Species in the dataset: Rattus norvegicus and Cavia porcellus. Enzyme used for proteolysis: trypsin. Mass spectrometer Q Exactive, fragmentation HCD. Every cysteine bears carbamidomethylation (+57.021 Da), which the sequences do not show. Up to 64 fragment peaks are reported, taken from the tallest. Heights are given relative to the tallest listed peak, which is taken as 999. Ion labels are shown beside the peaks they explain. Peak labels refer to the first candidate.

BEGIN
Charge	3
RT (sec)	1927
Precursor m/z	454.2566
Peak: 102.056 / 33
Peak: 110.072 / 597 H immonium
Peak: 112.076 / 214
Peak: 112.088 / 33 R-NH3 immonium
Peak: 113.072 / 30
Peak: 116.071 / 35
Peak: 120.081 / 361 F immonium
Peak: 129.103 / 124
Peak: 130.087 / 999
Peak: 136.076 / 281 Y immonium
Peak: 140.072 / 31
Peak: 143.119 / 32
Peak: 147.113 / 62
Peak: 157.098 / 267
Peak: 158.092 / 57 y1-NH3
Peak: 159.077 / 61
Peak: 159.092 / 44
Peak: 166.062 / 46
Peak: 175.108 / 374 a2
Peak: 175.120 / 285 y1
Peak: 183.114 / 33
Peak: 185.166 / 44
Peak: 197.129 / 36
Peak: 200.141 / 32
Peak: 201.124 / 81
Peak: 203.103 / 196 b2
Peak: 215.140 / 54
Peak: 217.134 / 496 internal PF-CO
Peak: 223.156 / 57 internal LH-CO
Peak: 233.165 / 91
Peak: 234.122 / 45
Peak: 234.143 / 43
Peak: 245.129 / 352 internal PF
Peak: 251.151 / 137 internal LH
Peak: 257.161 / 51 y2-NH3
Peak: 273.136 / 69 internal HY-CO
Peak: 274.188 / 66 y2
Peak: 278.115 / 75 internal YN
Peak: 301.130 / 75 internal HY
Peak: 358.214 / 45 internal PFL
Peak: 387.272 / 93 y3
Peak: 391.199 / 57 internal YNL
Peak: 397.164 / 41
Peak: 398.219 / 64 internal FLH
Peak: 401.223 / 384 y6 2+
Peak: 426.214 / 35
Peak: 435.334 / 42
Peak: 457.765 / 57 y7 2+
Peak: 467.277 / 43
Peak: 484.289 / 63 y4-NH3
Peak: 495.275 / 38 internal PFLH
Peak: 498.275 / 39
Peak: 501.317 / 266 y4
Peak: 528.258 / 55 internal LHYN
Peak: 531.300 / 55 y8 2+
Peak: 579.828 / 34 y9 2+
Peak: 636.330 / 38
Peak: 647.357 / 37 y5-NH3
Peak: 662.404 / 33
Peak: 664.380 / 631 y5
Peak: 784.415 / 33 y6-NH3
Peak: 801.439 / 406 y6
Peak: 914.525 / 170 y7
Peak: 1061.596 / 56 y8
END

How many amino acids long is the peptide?
Number of residues: 11.

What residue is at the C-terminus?
Arginine, written R.

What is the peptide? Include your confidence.
  TTPFLHYNLVR	very high

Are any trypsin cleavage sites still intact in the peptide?
No.

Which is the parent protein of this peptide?
Retinoic acid receptor responder 1 (RARRES1, A0A286X812, Cavia porcellus), residues 111 to 121.

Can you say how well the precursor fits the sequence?
Calculated m/z 454.2506 implies an error of +13.2 ppm.